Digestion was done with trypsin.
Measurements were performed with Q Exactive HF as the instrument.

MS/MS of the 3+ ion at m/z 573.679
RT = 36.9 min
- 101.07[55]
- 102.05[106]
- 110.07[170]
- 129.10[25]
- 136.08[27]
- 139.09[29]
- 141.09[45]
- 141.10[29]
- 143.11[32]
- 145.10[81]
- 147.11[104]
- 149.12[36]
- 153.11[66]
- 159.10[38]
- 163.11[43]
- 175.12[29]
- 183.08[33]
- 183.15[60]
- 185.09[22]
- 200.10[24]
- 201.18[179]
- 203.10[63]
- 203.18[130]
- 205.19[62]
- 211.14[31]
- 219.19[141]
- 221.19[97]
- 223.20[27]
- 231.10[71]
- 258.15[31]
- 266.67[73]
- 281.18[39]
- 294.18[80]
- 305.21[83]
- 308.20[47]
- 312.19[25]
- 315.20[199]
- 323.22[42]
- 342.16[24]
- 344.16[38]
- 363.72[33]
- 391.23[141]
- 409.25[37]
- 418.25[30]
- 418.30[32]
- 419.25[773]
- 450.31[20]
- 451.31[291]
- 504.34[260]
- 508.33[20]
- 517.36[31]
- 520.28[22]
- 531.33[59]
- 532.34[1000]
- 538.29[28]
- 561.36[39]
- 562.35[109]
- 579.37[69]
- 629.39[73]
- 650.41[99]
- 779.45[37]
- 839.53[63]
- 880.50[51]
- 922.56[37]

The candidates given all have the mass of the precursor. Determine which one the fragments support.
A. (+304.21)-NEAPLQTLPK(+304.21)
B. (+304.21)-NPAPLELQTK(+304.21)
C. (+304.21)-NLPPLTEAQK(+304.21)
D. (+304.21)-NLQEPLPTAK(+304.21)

C, sequence (+304.21)-NLPPLTEAQK(+304.21).

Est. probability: 0.99
Identified fragments:
mz,ion
101.07,imm(Q)
102.05,imm(E)
183.15,LP-28 internal
200.10,AQ internal
203.10,TE-28 internal
211.14,LP internal
231.10,TE internal
294.18,PLT-18 internal
305.21,tag ion
308.20,LPP internal
312.19,PLT internal
419.25,b1
451.31,y1
504.34,a2
532.34,b2
561.36,y2-18
562.35,y2-17
579.37,y2
629.39,b3
650.41,y3
779.45,y4
839.53,b5
880.50,y5
922.56,b6-18